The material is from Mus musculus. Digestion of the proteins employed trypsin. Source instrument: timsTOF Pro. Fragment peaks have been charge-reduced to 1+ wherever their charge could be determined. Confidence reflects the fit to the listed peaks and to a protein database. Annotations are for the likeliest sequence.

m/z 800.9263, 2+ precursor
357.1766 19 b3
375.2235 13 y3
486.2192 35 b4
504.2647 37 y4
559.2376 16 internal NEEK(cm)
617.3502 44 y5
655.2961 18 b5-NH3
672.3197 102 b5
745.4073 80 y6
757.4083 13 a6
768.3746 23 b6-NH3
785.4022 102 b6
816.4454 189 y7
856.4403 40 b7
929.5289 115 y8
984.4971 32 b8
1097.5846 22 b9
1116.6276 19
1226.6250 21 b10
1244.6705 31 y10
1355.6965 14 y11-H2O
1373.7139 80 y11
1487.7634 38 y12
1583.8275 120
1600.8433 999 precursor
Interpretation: LNEEK(cm)IAQLEEVK
Conf.: moderate, 75%
Neutral mass: 1599.838 Da